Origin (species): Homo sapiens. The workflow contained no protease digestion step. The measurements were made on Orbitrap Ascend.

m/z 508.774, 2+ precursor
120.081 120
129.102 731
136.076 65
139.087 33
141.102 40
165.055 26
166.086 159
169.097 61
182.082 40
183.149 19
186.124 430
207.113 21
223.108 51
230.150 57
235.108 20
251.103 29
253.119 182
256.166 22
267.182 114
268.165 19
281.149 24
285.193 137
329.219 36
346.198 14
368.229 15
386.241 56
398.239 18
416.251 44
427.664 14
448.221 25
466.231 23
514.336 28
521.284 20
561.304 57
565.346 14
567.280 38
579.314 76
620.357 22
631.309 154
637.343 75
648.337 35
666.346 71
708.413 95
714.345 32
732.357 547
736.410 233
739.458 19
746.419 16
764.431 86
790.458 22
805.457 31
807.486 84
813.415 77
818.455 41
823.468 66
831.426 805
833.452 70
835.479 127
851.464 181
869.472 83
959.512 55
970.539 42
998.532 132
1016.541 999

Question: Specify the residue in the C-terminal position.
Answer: Phenylalanine, written F.

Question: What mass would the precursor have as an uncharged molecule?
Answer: 1015.533 Da, i.e. (m/z − 1.00728) × 2.

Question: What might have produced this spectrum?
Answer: GKVTKSYSF (0.99)

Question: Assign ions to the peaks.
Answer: 1016.541 p; 831.426 y7; 732.357 y6; 186.124 b2; 253.119 y2; 851.464 b8; 166.086 y1; 631.309 y5; 285.193 b3; 120.081 Imm-F; 267.182 b3-H2O; 764.431 b7; 813.415 y7-H2O; 833.452 b8-H2O; 823.468 a8; 136.076 Imm-Y; 169.097 b2-NH3; 230.150 TK internal; 386.241 b4; 959.512 y8; 223.108 SY-CO internal; 416.251 VTKS internal; 329.219 KVT internal; 714.345 y6-H2O; 251.103 SY internal; 514.336 b5; 466.231 KSYS internal; 235.108 y2-H2O; 268.165 b3-NH3; 746.419 b7-H2O; 368.229 b4-H2O

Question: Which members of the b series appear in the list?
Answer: b2, b3, b4, b5, b7 and b8.

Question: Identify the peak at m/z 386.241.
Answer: What appears at m/z 386.241 is b4, namely the first 4 residues (GKVT), charge 1+.

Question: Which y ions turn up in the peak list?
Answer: y1, y2, y5, y6, y7 and y8.